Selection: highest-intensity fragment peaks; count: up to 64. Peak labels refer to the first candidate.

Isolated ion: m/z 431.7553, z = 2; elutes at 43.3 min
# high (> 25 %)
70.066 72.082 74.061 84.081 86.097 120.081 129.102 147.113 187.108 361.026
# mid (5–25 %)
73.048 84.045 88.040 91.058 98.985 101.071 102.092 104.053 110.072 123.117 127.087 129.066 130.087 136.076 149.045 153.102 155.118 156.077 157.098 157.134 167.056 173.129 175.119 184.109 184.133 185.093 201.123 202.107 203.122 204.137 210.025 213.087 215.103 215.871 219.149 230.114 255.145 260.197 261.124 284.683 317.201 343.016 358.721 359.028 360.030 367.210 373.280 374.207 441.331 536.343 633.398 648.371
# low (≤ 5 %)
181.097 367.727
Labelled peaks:
70.07: immonium P
74.06: immonium T
84.08: immonium K-NH3
86.10: immonium L/I
101.07: a2
129.07: b2
129.10: y1-H2O
130.09: y1-NH3
136.08: immonium Y
147.11: y1
230.11: b3
260.20: y2
317.20: y5^2
358.72: y6-H2O^2
367.73: y6^2
373.28: y3
374.21: internal-PYL
536.34: y4
633.40: y5
Potential peptides: {"GATPYLLK": 0.99}
Molecular formula: C41H67N9O11
Calculated monoisotopic mass: 861.4960 Da
Error: +0.0 ppm
Share of listed intensity explained: 44%
Cleavages seen: 6 of 7
Stretches of unproven order: G1-A2

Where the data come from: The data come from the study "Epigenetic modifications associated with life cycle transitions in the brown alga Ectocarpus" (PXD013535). Organism: Ectocarpus siliculosus. Sample details: strain: Ec32; material: histones from isolated nuclei; extract: acid-extracted histones, SDS-PAGE gel band, protease digest. The protease used was trypsin. Acquisition: HCD on Q Exactive HF-X.